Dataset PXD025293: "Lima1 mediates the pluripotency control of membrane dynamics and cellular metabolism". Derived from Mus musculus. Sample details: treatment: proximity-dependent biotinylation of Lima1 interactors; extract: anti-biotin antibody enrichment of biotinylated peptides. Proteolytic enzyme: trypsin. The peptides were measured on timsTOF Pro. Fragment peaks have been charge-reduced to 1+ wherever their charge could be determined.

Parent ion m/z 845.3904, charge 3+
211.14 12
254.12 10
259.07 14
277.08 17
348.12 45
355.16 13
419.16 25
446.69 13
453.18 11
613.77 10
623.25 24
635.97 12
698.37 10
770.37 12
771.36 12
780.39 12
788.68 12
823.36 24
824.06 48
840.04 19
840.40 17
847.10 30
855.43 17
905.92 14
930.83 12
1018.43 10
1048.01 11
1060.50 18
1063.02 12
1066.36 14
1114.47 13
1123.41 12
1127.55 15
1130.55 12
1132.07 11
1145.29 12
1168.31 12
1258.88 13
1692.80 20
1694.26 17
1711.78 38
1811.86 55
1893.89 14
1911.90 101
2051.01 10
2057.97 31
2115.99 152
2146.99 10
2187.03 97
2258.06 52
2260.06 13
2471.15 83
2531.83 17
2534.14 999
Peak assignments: 1711.78: y16 | 905.92: y17++ | 1911.90: y18 | 2115.99: y20 | 2187.03: y21 | 2258.06: y22 | 277.08: b2 | 348.12: b3 | 419.16: b4 | 623.25: b6 | 823.36: b8 | 1893.89: y18-H2O | 259.07: b2-H2O | 355.16: b4-CH4SO | 2534.14: p
Rank 1: M(ox)EAAGFTVSGADHPIC(cam)PVM(ox)LGDAR - 0.90
Mass error: +3.7 ppm; Bond coverage: 6 of 23; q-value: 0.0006; Protein: 2-amino-3-ketobutyrate coenzyme A ligase, mitochondrial (Gcat, O88986)